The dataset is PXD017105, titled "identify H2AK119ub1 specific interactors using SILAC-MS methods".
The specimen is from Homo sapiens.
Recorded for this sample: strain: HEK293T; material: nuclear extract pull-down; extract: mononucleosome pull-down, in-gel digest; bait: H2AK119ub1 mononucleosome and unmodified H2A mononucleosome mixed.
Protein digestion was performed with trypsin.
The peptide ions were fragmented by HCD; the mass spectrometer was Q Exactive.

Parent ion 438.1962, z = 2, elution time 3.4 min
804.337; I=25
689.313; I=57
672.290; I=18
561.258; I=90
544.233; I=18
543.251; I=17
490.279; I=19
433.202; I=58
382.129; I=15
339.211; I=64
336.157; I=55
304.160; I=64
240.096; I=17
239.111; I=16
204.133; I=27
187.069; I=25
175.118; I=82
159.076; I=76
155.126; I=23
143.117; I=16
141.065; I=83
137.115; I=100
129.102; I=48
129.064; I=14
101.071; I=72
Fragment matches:
101.071	Q immonium
159.076	a2
175.118	y1
187.069	b2
304.160	y2
336.157	y5-H2O++
433.202	y3
543.251	y4-H2O
544.233	y4-NH3
561.258	y4
672.290	y5-NH3
689.313	y5
804.337	y6
Interpretation: ADQQEER (very high, 99%)
Modifications: none
Molecular formula: C33H54N12O16
Precursor error: -0.3 ppm
Matched intensity: 60%
Cleavages seen: 6 of 6
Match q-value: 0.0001
From protein: ATP-dependent RNA helicase DDX24 (DDX24, Q9GZR7)
Precursor neutral mass: 874.378 Da
Residues the ladder does not order: none